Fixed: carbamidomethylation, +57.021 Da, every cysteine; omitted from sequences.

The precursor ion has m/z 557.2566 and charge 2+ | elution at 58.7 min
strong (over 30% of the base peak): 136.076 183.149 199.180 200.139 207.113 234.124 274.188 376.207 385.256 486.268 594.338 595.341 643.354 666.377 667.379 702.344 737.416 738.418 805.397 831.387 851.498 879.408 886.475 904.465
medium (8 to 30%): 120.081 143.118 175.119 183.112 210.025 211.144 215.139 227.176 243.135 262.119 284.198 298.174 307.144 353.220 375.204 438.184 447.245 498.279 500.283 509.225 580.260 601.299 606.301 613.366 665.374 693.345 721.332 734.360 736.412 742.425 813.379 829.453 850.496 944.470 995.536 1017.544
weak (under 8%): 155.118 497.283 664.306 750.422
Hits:
* AYGELAAMCK: 90%
Modifications: only the fixed ones | Chemical formula: C47H76N12O15S2 | Theoretical neutral mass: 1112.4995 Da | Error: -0.7 ppm | Bonds covered: 6 of 9 | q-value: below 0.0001 | Taxon: Mycobacterium tuberculosis | Precursor neutral mass: 1112.499 Da | Residues the ladder does not order: A1-Y2, G3-E4, C9-K10
What each peak is:
| m/z | ion |
|---|---|
| 307.14 | y2 +CK |
| 438.18 | y3 +M |
| 509.23 | y4 +A |
| 580.26 | y5 +A |
| 693.35 | y6 +L |
| 879.41 | y8 +GE |
| 207.11 | a2 |
| 136.08 | immonium Y |
Probable second peptide in the scan: LLGSVPANVSR/2 at m/z 556.82, with y1 175.12, b2 227.18, b3 284.20, y6 643.35, y7 742.43, y8 829.45, b9 851.50, y9 886.48

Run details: Sampled organism(s): Mycobacterium tuberculosis H37Rv. The proteins were cleaved with trypsin. Analysis was carried out on Orbitrap Eclipse.